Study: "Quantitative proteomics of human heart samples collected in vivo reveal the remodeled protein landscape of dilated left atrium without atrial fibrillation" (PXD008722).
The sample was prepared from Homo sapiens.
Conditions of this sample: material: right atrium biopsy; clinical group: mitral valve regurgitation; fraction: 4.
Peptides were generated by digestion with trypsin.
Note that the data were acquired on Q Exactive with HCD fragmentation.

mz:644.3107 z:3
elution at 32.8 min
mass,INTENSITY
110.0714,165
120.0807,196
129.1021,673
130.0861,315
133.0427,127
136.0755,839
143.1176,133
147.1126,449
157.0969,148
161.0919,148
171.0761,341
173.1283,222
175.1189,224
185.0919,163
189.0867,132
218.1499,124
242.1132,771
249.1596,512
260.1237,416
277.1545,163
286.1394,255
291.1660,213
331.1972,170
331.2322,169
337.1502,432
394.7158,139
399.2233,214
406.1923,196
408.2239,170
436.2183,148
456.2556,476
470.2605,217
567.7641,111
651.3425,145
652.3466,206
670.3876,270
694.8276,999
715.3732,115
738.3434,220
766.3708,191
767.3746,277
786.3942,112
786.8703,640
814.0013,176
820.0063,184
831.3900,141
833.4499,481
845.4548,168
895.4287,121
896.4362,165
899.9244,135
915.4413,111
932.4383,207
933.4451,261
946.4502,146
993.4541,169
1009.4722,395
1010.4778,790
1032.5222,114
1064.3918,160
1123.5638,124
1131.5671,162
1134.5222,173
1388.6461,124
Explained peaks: {"y1-H2O": 129.1021, "y1-NH3": 130.0861, "immonium C(cam)": 133.0427, "immonium Y": 136.0755, "y1": 147.1126, "a2": 161.0919, "b2-H2O": 171.0761, "b2": 189.0867, "b3-H2O": 242.1132, "b3": 260.1237, "internal LN(deam)G": 286.1394, "y3": 291.1660, "y4": 406.1923, "y12²⁺": 694.8276, "y13²⁺": 738.3434, "y14²⁺": 786.8703, "y17²⁺": 915.4413, "y8": 946.4502, "y10": 1131.5671, "y12": 1388.6461}
Possible peptides:
1. TSAVPSPC(cam)GKYYTLN(deam)GSK [0.99]
Modifications: carbamidomethylation on C8 and deamidation on N15; Precursor mass error: -2.0 ppm; Backbone bonds with an ion: 11 of 17; Protein match: Very long-chain specific acyl-CoA dehydrogenase, mitochondrial (ACADVL, P49748); Location: 230-247; Measured neutral mass: 1929.910 Da; Order taken from the database: P7-C8, G9-K10, Y11-L14, G16-S17